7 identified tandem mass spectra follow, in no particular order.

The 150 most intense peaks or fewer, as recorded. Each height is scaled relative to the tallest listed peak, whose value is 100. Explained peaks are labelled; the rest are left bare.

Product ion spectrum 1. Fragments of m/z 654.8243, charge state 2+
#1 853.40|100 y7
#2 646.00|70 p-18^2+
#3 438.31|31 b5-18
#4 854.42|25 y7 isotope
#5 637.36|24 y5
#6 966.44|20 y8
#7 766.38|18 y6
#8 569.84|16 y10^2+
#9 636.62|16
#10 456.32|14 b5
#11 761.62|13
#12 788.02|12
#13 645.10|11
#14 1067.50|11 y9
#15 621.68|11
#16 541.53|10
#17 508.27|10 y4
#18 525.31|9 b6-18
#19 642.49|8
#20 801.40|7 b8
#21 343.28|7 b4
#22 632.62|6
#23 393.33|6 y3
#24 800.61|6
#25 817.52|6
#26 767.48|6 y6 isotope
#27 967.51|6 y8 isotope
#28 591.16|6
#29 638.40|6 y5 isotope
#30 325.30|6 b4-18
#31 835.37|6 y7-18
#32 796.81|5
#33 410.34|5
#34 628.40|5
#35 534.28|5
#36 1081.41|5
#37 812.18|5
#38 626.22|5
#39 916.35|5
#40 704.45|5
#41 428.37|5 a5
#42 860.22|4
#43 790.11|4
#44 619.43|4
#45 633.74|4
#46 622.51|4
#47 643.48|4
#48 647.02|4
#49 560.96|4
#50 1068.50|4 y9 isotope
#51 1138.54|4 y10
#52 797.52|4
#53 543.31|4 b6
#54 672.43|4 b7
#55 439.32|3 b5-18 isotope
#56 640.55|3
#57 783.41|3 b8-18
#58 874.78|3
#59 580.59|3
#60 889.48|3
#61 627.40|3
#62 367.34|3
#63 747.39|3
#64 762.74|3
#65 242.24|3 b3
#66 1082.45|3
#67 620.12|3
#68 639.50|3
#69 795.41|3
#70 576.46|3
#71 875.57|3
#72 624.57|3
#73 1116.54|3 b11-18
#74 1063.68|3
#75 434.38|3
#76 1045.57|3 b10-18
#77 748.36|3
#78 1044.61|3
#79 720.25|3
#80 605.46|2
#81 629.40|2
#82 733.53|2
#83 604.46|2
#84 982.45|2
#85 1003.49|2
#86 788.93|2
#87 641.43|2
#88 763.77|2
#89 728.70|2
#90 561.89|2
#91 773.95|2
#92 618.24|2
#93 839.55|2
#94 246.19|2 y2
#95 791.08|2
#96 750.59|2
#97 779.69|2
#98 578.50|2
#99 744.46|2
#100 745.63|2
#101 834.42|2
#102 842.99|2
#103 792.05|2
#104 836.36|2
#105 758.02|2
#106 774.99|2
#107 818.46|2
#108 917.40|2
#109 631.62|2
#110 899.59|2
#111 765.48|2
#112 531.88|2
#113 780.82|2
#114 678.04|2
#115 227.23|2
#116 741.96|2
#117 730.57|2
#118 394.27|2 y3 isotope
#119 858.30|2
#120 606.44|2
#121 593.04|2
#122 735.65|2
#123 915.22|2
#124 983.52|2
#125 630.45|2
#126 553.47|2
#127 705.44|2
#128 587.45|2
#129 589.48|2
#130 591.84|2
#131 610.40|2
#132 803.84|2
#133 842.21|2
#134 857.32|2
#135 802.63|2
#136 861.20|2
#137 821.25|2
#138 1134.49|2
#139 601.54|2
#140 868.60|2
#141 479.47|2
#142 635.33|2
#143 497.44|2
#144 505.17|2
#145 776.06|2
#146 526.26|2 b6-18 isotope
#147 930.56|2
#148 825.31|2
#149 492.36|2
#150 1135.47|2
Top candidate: GLATISEEDFAR
How sure: high, 99%
Calculated monoisotopic mass: 1307.6357 Da
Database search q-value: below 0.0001
Neutral mass: 1307.634 Da
Order not fixed by the main ion series: G1-L2, A11-R12

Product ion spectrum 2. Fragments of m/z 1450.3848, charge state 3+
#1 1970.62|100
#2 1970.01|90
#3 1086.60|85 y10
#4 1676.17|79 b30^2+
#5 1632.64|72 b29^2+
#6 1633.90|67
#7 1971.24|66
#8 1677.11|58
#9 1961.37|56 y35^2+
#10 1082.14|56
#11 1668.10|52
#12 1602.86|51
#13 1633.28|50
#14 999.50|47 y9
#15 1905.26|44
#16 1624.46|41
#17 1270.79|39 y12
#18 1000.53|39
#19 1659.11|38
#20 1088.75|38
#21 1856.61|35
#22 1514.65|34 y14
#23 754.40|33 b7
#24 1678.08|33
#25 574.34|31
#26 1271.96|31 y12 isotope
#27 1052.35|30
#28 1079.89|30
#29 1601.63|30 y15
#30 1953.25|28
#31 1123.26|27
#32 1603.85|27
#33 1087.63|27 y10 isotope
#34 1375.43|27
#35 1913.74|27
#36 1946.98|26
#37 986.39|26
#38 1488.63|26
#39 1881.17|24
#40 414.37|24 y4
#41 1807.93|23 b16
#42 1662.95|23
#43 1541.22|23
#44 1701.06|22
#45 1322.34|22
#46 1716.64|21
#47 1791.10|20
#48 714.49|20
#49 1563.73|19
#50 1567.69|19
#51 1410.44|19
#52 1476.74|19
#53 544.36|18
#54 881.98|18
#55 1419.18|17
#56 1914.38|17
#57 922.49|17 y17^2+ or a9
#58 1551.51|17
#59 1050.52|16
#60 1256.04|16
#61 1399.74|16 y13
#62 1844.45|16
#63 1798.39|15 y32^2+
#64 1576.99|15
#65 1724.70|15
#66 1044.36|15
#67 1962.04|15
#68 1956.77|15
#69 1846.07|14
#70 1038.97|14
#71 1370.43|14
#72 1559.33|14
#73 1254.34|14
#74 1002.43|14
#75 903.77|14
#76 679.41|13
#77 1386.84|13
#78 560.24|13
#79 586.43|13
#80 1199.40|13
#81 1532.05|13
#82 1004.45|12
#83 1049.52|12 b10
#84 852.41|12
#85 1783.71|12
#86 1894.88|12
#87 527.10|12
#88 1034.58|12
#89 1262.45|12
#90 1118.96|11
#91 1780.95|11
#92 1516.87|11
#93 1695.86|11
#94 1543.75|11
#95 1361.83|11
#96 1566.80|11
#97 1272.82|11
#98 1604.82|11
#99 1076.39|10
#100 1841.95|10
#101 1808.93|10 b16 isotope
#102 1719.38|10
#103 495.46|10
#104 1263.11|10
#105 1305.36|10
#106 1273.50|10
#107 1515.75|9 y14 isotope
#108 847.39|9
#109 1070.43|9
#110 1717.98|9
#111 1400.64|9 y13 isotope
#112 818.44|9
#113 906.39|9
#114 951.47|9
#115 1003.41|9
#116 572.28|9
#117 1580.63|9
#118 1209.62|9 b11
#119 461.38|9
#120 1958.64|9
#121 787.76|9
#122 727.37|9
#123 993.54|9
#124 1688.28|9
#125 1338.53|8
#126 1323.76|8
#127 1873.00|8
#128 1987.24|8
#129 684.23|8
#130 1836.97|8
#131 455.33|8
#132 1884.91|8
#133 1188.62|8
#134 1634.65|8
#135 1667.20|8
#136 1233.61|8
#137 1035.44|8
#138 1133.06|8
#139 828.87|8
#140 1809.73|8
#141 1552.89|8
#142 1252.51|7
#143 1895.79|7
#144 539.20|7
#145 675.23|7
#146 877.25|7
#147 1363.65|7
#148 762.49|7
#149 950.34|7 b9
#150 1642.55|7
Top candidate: SAIRDPNPVVC[Carbamidomethyl]LENEIM[Oxidation]YGSPFEISDEALSPDFLIPIGK
How sure: fairly high, 90%
Calculated monoisotopic mass: 4348.1283 Da
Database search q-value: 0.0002
Neutral mass: 4348.133 Da
Order not fixed by the main ion series: S1-R4, D5-N7, P8-V9, L12-I16, M17-I24, A28-L29, P31-I35, P36-K39

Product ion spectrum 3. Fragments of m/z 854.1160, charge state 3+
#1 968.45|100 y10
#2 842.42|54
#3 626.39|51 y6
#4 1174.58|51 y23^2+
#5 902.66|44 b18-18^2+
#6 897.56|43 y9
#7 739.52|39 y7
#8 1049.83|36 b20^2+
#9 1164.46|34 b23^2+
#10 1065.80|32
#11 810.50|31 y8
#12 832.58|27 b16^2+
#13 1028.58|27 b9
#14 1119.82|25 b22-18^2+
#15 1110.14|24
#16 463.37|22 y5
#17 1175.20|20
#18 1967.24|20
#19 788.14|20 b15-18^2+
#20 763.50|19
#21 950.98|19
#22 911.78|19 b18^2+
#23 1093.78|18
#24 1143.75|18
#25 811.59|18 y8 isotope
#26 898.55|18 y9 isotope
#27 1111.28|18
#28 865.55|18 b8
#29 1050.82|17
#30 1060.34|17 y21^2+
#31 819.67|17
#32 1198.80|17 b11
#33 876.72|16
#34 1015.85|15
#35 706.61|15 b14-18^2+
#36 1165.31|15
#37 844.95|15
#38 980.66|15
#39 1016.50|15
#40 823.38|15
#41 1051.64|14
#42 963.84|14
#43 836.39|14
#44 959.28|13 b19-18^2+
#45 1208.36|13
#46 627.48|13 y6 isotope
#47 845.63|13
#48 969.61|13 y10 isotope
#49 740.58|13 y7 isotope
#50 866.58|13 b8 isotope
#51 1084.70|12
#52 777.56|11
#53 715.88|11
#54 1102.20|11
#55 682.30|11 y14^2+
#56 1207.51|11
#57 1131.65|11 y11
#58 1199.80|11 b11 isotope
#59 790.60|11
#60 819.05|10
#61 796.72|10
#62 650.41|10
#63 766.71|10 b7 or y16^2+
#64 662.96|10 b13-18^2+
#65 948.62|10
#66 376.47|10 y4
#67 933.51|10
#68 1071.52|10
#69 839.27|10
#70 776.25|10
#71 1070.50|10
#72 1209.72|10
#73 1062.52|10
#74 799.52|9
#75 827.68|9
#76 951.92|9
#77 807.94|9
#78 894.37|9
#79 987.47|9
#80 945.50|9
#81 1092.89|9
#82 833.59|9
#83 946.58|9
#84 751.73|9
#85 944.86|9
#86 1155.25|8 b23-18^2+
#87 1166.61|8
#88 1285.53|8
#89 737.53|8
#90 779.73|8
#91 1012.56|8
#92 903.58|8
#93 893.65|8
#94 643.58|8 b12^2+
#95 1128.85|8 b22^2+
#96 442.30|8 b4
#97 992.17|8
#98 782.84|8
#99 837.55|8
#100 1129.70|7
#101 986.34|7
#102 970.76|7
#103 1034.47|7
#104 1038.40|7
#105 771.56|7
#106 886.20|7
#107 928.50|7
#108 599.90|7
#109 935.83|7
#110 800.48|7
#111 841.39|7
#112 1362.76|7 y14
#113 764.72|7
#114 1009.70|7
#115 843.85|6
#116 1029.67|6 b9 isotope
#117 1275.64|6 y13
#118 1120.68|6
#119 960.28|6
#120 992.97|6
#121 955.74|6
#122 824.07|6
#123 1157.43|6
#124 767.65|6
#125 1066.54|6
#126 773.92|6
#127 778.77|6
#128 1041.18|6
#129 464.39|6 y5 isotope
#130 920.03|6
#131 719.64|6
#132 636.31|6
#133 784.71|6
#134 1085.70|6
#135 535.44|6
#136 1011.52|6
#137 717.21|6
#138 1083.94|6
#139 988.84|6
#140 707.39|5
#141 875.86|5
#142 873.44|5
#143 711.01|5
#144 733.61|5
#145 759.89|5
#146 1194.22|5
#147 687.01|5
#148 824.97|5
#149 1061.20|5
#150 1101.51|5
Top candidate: LVQTPVQVYGLSGSYASALYSAASK
How sure: high, 99%
Calculated monoisotopic mass: 2559.3221 Da
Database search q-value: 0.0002
Protein: Oligomycin sensitivity conferral protein (A0A8W8J504)
Organism: Magallana gigas
Neutral mass: 2559.326 Da
Order not fixed by the main ion series: L1-V2, Q3-T4, P5-V8, G10-L11, G13-S14, S24-K25

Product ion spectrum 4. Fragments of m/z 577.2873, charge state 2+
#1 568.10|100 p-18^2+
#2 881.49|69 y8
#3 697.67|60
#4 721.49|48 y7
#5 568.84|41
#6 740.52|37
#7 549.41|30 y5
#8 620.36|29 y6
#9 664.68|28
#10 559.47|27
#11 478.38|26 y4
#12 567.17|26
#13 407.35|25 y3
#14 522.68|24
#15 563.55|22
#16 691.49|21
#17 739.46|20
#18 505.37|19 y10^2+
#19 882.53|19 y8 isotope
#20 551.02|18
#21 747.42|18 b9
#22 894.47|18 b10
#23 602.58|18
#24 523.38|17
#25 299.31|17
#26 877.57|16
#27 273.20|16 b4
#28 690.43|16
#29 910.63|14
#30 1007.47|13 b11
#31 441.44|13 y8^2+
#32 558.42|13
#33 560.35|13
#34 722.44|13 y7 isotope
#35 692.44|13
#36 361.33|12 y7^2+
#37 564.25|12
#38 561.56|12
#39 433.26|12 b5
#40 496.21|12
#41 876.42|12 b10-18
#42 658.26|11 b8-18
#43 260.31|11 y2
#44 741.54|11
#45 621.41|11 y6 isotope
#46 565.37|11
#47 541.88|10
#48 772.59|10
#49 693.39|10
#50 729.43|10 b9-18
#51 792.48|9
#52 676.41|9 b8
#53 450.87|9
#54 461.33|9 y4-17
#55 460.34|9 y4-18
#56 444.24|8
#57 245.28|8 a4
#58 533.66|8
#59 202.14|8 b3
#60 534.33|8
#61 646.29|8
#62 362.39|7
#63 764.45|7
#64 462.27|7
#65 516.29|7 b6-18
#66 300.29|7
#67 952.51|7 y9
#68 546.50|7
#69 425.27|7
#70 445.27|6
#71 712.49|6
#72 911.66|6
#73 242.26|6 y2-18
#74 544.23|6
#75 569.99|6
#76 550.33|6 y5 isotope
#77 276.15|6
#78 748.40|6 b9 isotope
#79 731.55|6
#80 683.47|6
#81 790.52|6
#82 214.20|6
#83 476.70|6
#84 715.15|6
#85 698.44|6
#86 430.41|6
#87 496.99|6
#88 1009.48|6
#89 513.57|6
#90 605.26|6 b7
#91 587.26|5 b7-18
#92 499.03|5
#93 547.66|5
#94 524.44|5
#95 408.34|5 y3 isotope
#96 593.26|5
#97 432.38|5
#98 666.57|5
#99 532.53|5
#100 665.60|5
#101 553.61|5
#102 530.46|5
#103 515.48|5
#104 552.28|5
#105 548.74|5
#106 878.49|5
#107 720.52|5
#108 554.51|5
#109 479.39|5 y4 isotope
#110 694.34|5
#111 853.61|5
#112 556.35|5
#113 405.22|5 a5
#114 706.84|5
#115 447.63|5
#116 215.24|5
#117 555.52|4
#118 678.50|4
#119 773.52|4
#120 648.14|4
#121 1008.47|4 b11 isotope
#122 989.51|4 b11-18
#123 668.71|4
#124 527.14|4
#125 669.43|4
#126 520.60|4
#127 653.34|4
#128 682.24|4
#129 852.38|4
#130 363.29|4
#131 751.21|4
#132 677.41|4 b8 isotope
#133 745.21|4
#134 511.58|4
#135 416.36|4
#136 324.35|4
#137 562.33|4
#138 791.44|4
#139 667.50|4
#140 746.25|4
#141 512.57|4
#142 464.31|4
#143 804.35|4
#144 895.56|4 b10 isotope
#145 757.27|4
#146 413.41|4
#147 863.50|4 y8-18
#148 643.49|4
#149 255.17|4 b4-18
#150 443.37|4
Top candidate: SGGAC[Carbamidomethyl]TAAAFLK
How sure: high, 99%
Calculated monoisotopic mass: 1152.5597 Da
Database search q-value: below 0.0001
Neutral mass: 1152.560 Da
Order not fixed by the main ion series: S1-G2

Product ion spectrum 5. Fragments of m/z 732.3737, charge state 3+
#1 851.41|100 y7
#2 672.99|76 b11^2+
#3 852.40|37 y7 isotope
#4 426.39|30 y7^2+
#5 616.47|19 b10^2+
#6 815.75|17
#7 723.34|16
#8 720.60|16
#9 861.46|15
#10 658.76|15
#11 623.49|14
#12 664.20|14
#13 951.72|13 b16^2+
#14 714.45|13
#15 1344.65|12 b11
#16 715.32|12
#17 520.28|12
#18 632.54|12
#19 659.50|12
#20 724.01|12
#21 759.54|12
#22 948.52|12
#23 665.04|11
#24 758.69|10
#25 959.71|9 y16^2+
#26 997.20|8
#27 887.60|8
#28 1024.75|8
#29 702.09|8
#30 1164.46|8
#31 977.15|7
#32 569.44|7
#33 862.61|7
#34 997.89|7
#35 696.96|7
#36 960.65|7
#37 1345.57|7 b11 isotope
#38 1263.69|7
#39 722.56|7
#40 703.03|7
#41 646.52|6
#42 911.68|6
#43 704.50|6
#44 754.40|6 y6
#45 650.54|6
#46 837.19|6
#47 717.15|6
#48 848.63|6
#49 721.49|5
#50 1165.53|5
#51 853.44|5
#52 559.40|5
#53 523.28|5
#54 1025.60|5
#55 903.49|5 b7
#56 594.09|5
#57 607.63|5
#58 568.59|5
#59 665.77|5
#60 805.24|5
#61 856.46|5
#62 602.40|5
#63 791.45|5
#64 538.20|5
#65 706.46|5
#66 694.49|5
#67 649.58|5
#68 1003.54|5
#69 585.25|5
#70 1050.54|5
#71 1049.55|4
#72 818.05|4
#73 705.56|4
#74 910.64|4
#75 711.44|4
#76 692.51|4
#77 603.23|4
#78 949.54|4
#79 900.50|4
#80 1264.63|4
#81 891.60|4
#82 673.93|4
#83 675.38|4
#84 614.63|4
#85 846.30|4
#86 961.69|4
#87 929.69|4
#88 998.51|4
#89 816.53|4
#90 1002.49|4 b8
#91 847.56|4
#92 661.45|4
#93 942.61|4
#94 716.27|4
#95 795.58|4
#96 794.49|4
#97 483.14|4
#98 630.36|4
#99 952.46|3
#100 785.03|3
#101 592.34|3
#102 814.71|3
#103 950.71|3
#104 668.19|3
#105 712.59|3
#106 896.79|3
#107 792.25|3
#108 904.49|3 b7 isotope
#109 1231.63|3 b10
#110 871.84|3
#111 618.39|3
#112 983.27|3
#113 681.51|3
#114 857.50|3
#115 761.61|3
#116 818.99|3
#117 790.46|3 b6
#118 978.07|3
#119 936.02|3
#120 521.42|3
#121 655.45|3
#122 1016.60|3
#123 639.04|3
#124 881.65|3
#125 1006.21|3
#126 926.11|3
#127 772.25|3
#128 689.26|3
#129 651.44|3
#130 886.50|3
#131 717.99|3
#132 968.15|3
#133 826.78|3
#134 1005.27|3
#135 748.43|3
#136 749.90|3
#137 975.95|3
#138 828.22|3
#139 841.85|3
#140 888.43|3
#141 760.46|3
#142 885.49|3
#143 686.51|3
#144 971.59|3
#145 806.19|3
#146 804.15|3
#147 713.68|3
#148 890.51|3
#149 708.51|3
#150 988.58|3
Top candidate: NYYVHLIVDNLPC[Carbamidomethyl]ATQFK
How sure: fairly high, 90%
Calculated monoisotopic mass: 2194.0881 Da
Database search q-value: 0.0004
Protein: Transmembrane 9 superfamily member (A0A8W8J331)
Organism: Magallana gigas
Neutral mass: 2194.099 Da
Order not fixed by the main ion series: N1-Y2, Y3-L6, D9-N10, C13-Q16, F17-K18

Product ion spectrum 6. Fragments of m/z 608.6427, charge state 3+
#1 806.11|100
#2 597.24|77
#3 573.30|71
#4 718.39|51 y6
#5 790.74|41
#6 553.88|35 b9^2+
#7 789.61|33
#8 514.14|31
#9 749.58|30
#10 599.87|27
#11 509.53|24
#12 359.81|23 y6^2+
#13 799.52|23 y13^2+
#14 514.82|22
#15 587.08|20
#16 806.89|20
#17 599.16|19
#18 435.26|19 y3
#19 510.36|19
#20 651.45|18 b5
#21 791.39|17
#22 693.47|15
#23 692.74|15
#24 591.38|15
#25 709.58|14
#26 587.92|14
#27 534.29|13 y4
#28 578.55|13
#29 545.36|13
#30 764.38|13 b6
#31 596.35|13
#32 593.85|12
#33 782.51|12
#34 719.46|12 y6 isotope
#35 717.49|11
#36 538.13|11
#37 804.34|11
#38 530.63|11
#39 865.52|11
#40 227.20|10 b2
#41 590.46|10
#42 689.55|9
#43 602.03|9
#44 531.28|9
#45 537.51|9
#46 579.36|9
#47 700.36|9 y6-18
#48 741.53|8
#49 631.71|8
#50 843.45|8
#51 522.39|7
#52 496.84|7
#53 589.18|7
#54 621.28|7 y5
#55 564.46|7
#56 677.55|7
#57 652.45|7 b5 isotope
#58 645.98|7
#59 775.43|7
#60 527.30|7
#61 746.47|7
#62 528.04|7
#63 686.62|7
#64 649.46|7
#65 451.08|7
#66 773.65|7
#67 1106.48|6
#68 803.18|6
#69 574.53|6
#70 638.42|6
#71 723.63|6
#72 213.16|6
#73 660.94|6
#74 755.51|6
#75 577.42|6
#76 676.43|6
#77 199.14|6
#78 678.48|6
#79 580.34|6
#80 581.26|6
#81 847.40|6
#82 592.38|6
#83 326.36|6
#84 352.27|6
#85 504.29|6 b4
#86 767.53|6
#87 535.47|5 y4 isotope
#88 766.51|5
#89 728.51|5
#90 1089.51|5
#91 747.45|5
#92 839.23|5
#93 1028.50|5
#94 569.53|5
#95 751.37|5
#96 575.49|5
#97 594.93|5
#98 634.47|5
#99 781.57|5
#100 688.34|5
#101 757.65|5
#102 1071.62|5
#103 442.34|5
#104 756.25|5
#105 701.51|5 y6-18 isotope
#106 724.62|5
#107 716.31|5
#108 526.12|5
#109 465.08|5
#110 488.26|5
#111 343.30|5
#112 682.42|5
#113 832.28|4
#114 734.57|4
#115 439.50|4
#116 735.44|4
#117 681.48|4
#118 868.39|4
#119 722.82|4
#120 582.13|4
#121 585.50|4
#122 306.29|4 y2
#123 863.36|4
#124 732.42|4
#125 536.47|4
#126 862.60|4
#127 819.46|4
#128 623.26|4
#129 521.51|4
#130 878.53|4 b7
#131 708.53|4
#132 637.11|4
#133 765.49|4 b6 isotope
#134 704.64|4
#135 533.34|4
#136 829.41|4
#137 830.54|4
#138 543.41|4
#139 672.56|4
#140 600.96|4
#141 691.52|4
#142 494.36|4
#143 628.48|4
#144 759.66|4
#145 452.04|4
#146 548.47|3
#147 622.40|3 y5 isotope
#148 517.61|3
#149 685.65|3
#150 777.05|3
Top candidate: ILYNFLNNNPSVEMR
How sure: high, 99%
Calculated monoisotopic mass: 1822.9036 Da
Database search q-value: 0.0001
Neutral mass: 1822.906 Da
Order not fixed by the main ion series: Y3-N4, M14-R15

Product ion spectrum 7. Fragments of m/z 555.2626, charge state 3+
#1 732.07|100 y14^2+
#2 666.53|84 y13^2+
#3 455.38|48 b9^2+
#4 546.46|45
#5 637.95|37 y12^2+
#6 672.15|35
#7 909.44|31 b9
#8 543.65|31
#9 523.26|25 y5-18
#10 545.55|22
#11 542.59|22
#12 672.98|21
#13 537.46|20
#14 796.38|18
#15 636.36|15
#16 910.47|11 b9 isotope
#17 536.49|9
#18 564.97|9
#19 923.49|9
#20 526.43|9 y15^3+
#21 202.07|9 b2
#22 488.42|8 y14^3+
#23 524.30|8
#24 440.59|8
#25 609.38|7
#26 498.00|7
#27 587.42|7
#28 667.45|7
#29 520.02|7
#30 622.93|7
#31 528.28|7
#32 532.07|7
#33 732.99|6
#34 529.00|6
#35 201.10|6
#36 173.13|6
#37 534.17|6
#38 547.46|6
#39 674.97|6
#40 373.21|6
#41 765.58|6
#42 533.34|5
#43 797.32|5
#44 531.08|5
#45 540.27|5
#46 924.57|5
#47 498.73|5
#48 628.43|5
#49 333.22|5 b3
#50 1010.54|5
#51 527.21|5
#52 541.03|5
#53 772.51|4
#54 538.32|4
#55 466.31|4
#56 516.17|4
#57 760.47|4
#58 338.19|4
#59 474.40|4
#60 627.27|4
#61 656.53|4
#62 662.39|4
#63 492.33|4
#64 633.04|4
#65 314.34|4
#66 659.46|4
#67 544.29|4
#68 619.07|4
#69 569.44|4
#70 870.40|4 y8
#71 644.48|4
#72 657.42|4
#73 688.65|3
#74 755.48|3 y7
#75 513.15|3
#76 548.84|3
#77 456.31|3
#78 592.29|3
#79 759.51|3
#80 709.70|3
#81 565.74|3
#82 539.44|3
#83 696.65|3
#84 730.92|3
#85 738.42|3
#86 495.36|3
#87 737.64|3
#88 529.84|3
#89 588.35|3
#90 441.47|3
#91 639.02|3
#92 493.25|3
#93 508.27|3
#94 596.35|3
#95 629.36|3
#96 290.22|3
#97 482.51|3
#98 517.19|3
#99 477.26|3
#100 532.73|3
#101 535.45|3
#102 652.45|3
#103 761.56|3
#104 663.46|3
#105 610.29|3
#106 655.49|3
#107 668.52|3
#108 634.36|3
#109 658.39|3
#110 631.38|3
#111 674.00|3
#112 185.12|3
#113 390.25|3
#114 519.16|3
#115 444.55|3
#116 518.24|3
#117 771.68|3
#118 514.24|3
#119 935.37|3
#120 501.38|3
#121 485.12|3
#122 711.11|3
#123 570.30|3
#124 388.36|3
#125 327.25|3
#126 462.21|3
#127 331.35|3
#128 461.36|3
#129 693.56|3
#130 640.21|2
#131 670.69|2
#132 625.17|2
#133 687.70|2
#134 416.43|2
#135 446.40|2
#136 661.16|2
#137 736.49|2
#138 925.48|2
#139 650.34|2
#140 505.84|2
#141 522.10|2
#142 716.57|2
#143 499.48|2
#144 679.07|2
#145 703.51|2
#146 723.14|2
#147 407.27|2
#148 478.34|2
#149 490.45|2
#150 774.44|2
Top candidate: SNMGGTFVDVDSGHIK
How sure: high, 99%
Calculated monoisotopic mass: 1662.7672 Da
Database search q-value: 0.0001
Neutral mass: 1662.766 Da
Order not fixed by the main ion series: G5-V8, V10-K16

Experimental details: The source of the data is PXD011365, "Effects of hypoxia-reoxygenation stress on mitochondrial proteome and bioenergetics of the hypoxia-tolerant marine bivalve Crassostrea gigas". Organism: Magallana gigas. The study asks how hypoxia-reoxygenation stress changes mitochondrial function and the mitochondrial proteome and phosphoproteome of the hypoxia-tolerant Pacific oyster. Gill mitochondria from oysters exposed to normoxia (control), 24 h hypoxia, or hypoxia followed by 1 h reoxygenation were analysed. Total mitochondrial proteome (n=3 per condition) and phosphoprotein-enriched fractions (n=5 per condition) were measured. Protease for the digest: trypsin. The fragment scans are low resolution (about ±0.5 m/z).